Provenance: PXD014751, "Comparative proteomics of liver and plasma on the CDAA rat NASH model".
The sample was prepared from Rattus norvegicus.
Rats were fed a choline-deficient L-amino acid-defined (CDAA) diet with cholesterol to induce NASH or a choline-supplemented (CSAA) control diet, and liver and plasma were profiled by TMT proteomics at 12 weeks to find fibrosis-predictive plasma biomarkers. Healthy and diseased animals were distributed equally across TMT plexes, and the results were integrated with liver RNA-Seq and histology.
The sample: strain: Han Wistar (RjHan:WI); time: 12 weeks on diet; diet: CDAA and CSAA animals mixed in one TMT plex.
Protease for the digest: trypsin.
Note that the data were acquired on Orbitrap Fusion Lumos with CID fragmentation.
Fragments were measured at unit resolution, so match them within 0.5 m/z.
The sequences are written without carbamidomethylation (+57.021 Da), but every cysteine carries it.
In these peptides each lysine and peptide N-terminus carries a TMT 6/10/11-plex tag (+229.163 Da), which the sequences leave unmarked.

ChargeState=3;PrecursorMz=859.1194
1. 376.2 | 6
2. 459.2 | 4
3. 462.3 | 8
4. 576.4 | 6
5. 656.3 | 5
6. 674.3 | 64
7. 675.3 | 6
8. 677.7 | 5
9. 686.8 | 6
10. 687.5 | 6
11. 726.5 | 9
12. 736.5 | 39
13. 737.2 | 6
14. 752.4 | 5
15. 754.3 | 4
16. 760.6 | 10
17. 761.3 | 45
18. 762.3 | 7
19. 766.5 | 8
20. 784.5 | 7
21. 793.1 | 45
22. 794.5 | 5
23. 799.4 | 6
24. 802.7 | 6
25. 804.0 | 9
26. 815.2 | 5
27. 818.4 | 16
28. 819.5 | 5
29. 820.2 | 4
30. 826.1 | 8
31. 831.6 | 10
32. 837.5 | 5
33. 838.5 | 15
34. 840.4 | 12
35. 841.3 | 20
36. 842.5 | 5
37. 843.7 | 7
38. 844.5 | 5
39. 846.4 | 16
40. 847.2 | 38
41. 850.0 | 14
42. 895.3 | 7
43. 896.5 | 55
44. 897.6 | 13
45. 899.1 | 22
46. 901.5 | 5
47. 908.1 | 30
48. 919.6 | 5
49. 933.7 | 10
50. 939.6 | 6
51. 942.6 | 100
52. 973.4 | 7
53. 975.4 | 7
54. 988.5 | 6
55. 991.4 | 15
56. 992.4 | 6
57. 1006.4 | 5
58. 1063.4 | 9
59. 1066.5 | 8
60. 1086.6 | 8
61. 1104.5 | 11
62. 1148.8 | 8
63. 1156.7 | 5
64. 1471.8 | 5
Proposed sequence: LAQALGLPYSEVIETSPDGTER [90%]
Modified residues: only the fixed ones | Intensity explained: 60% | Bonds covered: 8 of 21 | Measured neutral mass: 2574.336 Da | Residues the ladder does not order: L1-L5, G6-L7, P8-Y9, S10-V12, E14-T15, P17-D18, G19-R22
Matched peaks: y4 at 462.3, y6-H2O at 656.3, y6 at 674.3, y6 M+1 at 675.3, b5 at 726.5, b12 2+ at 736.5, y7 at 761.3, y7 M+1 at 762.3, b6-NH3 at 766.5, b13 2+ at 793.1, y15-H2O 2+ at 831.6, y15 2+ at 840.4, b7 at 896.5, b7 M+1 at 897.6, b15-H2O 2+ at 899.1, b15 2+ at 908.1, b16-H2O 2+ at 942.6, y9 at 991.4, y9 M+1 at 992.4, y10 at 1104.5, b9 at 1156.7, b12 at 1471.8